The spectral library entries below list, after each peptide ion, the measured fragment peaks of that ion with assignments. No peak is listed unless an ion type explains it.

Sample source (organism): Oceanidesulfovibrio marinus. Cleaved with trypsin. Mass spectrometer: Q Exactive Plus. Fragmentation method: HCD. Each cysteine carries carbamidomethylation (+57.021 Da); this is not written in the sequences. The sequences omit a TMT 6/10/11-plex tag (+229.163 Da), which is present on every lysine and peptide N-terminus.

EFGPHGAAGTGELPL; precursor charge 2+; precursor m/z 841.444
110.071[19] "imm(H)"
120.081[4] "imm(F)"
211.144[4] "y2-H2O"
229.154[100] "y2"
230.170[15] "intact tag"
300.154[3] "GEL internal"
342.238[8] "y3"
359.212[5] "b1"
463.239[26] "b7++"
498.758[24] "b8++"
506.281[3] "b2"
527.269[13] "b9++"
563.301[4] "b3"
568.788[15] "b10-H2O++"
577.792[10] "b10++"
597.298[11] "b11-H2O++"
606.303[15] "b11++"
661.819[11] "b12-H2O++"
670.825[94] "b12++"
718.361[6] "b13-H2O++"
727.367[24] "b13++"
797.413[13] "b5"
854.436[5] "b6"
925.471[6] "b7"
996.512[5] "b8"
1340.642[12] "b12"
1425.735[3] "a13"
1453.726[8] "b13"
Assignment confidence: 99%

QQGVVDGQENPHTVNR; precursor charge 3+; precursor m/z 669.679
101.071[14] "imm(Q)"
102.055[7] "imm(E)"
110.072[6] "imm(H)"
173.056[10] "DG internal"
175.119[25] "y1"
186.087[13] "QG internal"
207.124[9] "PH-CO internal"
215.103[18] "VD internal"
230.170[9] "intact tag"
235.119[19] "PH internal"
258.108[6] "QE internal"
272.123[6] "VDG internal"
289.163[14] "y2"
301.114[15] "DGQ internal"
304.667[12] "y5-H2O++"
313.672[32] "y5++"
353.193[26] "y6-H2O++"
358.228[18] "b1"
362.198[73] "y6++"
388.230[18] "y3"
419.219[8] "y7++"
486.286[13] "b2"
489.278[62] "y4"
539.259[6] "y9-NH3++"
543.309[43] "b3"
567.771[6] "y10-NH3++"
576.282[18] "y10++"
614.381[13] "a4"
626.336[30] "y5"
642.377[100] "b4"
663.676[16] "prec-H2O+++"
664.006[39] "prec-NH3+++"
723.390[91] "y6"
741.445[59] "b5"
751.365[10] "b12-NH3++"
759.878[6] "b12++"
837.432[33] "y7"
856.472[55] "b6"
913.495[21] "b7"
966.474[21] "y8"
1041.550[15] "b8"
1151.554[7] "y10"
1170.594[14] "b9"
1266.585[9] "y11"
1284.636[17] "b10"
Assignment confidence: 99%